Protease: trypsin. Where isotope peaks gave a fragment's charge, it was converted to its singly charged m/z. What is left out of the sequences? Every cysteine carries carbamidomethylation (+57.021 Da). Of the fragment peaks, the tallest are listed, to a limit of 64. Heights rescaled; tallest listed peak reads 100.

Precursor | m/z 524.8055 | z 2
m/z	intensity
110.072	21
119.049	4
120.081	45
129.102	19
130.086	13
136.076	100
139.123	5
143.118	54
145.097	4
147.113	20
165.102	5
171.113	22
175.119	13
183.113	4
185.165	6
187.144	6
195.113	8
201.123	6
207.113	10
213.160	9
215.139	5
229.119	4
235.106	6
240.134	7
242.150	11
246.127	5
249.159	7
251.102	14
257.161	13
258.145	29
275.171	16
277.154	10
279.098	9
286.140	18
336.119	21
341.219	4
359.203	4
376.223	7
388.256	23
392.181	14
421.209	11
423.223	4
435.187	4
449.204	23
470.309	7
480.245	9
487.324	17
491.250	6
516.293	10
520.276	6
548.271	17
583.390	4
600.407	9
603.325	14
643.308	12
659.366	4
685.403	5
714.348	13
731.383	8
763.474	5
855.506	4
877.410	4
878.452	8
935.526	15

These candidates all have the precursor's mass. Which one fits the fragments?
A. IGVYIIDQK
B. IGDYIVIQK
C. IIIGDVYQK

B

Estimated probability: 99%
Explained peaks: y1 at 147.113, y2 at 275.171, y3 at 388.256, y4 at 487.324, y5 at 600.407, y6 at 763.474, y8 at 935.526, b2 at 171.113, b3 at 286.140, b4 at 449.204, y1-H2O at 129.102, y1-NH3 at 130.086, y2-H2O at 257.161, a2 at 143.118, a3 at 258.145, a4 at 421.209, precursor-NH3++ at 516.293, int(IV-CO) at 185.165, int(IV) at 213.160, int(IQ) at 242.150, int(YI-CO) at 249.159, int(DY-CO) at 251.102, int(YI) at 277.154, int(DY) at 279.098, int(GDY) at 336.119, int(VIQ) at 341.219, int(YIV) at 376.223, int(DYI) at 392.181, int(DYIV) at 491.250, imm(Y) at 136.076